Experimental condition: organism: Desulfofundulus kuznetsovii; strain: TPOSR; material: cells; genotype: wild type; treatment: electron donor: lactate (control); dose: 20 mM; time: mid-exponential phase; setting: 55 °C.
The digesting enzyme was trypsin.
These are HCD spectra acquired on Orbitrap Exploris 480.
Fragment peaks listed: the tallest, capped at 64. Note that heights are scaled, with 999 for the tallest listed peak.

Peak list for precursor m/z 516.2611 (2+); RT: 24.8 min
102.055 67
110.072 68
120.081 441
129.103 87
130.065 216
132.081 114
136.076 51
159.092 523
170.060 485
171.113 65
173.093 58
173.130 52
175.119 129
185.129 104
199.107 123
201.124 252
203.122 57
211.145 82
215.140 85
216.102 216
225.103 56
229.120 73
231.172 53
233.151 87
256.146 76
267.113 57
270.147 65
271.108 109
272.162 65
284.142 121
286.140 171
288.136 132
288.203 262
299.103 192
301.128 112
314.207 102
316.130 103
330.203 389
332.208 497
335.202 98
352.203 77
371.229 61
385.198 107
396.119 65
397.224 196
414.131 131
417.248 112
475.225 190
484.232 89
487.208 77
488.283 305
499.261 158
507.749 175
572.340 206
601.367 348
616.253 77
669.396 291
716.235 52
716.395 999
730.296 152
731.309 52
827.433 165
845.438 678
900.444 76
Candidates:
1) WEDIAEIR (50%)
2) WEDLAEIR (50%)
Observed mass: 1030.508 Da
Matched peaks (best match):
y1: 175.119
y2: 288.203
y3: 417.248
y4: 488.283
y5: 601.367
y6: 716.395
y7: 845.438
b2: 316.130
y7-H2O: 827.433
a2: 288.136
p-NH3^2: 507.749
imm. E: 102.055
imm. W: 159.092